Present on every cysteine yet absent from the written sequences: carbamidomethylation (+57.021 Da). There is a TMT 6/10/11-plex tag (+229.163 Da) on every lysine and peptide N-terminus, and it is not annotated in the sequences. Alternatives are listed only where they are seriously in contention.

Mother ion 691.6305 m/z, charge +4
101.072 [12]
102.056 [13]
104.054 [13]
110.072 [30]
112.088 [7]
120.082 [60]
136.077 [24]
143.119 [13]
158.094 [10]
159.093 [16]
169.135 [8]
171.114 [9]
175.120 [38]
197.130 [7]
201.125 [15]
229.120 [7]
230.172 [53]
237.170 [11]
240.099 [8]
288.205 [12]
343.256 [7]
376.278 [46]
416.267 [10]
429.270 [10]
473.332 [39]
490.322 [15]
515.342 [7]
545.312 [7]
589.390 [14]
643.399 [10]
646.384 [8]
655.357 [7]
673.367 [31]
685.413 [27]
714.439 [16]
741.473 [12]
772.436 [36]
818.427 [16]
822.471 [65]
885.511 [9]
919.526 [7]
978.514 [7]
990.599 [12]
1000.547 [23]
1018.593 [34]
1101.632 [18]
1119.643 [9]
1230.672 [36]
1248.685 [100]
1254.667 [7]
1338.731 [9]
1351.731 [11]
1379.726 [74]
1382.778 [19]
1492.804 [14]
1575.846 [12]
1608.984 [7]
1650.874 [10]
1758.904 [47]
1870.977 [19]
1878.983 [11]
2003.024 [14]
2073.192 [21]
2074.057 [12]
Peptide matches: {"VQVEHPVTEMITGIDIVQEQIR": 0.99}
Modifications: only the fixed ones | Calculated mass: 2762.4840 Da | Error: +3.2 ppm | Bond coverage: 17 of 21 | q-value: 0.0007 | Neutral mass: 2762.493 Da | Stretches of unproven order: V1-E4, T12-G13
Annotated peaks: 1248.69 b9; 1379.73 b10; 822.47 b5; 230.17 intact tag; 175.12 y1; 1230.67 b9-H2O; 772.44 y6; 1018.59 b7; 673.37 y5; 110.07 immonium H; 685.41 b4; 1000.55 y8; 1101.63 b8-H2O; 201.13 internal-VT; 1492.80 b11; 143.12 internal-GI-CO; 104.05 immonium M; 102.06 immonium E; 288.21 y2; 990.60 a7; 1575.85 b12-H2O; 101.07 immonium Q; 1878.98 b15; 1351.73 a10; 158.09 y1-NH3; 1650.87 b13; 416.27 y3; 171.11 internal-GI; 1119.64 b8; 169.14 internal-PV-CO; 655.36 y5-H2O; 197.13 internal-PV; 1254.67 y11-NH3; 229.12 internal-VE; 112.09 immonium R-NH3; 545.31 y4; 919.53 b6

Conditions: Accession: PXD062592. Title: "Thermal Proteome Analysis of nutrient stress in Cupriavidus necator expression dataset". The sample was sourced from Cupriavidus necator H16. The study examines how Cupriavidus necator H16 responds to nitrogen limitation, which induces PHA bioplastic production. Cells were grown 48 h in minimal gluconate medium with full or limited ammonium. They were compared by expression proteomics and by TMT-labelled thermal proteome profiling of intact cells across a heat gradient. The digest was prepared with trypsin. MS/MS acquired on Q Exactive. Note that fragments of known charge are reported as if singly charged.